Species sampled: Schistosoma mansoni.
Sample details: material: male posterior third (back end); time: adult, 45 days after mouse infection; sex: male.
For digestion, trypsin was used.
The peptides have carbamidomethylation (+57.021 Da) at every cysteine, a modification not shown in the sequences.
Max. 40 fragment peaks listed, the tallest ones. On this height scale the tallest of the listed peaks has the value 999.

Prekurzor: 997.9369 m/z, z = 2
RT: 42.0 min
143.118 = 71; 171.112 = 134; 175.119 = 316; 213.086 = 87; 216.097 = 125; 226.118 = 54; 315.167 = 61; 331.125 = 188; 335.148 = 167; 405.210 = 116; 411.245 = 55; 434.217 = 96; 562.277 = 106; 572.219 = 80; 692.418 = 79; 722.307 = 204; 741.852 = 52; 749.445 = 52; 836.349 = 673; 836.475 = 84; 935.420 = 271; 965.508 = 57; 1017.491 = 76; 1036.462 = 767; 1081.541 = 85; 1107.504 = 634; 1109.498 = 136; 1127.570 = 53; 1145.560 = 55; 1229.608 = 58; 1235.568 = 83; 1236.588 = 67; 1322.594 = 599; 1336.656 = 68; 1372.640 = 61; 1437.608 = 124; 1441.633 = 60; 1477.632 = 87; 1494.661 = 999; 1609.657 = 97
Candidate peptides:
1) AVTNDGDSQATVNCQVCR [0.99]
Calculated monoisotopic mass: 1993.8582 Da; Intensity explained: 80%; Bond coverage: 15 of 17; Organism: Schistosoma mansoni; Residues the ladder does not order: A1-V2, T3-N4
Peak annotations: 143.118 a2, 171.112 b2, 175.119 y1, 216.097 TN internal, 315.167 VTN internal, 331.125 TND internal, 335.148 y2, 434.217 y3, 562.277 y4, 722.307 y5, 836.349 y6, 935.420 y7, 1036.462 y8, 1107.504 y9, 1235.568 y10, 1322.594 y11, 1437.608 y12, 1477.632 y13-17, 1494.661 y13, 1609.657 y14